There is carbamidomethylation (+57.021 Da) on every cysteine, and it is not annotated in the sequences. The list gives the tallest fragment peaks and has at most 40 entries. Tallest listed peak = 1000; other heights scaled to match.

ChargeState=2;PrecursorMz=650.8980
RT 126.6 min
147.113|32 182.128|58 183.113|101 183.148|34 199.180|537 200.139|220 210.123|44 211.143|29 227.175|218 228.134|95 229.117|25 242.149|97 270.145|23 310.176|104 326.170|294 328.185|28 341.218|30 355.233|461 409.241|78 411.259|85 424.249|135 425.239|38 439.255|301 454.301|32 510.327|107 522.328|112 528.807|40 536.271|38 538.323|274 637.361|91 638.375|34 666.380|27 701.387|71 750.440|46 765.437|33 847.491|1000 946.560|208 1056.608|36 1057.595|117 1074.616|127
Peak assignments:
147.113  y1 +K
310.176  y2 +Y
409.241  y3 +V
522.328  y4 +L
637.361  y5 +D
750.440  y6 +L
847.491  y7 +P
424.249  y7^2
946.560  y8 +V
1074.616  y9 +Q
227.175  b2 +LI
355.233  b3 +Q
454.301  b4 +V
1056.608  y9-18
1057.595  y9-17
528.807  y9-18^2
199.180  a2
183.148  internal-PL-28
200.139  internal-QV-28
211.143  internal-PL
228.134  internal-QV
229.117  internal-LD
242.149  internal-IQ
326.170  internal-PLD
328.185  internal-DLV
341.218  internal-IQV
425.239  internal-VPLD
439.255  internal-PLDL
538.323  internal-PLDLV
701.387  internal-PLDLVY
Peptide call: LIQVPLDLVYK
Match confidence: 99%
Competing matches: none close
Modified residues: none
Error: +0.9 ppm
Explained intensity: 90%
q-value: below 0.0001
From protein: ATP-dependent 6-phosphofructokinase (pfkA, Q6MI00)
Residues: 301-311
Taxon: Bdellovibrio bacteriovorus
Stretches of unproven order: none

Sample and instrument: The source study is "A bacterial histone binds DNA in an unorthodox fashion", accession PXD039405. Proteins were proteolysed with trypsin. Precursor fragmentation: HCD.